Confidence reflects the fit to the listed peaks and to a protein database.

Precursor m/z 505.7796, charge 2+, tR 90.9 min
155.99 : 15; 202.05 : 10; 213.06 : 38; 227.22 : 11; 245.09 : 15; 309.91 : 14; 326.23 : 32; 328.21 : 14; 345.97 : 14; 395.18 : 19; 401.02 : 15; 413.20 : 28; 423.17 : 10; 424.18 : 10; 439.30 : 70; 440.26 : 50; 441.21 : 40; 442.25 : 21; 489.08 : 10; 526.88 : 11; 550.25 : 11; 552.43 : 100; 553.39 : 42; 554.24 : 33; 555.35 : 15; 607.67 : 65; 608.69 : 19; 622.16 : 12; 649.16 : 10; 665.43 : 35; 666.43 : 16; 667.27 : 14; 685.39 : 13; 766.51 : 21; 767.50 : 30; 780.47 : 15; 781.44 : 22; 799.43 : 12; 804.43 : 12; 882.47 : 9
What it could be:
- EDTLLLIGH	confident
Monoisotopic mass: 1009.5444 Da
Precursor mass error: +0.2 ppm
Intensity explained: 45%
Backbone bonds with an ion: 7 of 8
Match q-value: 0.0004
Organism: Homo sapiens
Measured neutral mass: 1009.545 Da
Cleavage: one end was not made by the enzyme
What each peak is: 552.43: y5+ | 439.30: y4+ | 553.39: y5+ isotope | 213.06: y2+ | 665.43: y6+ | 326.23: y3+ | 766.51: y7+ | 666.43: y6+ isotope | 245.09: b2+ | 155.99: y1+ | 780.47: b7-H2O+ | 328.21: b3-H2O+ | 685.39: b6+

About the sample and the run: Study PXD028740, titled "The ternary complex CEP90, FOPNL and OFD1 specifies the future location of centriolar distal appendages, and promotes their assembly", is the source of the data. The sample was prepared from Homo sapiens. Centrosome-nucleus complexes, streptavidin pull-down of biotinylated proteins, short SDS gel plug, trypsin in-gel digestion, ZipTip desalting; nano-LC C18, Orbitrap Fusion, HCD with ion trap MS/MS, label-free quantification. Sample details: strain: HEK293 Flp-In T-REx; material: centrosome-nucleus complexes; extract: streptavidin pull-down (BioID). Protein digestion was performed with trypsin. Instrument: Orbitrap Fusion, CID. The fragment scans are low resolution (about ±0.5 m/z).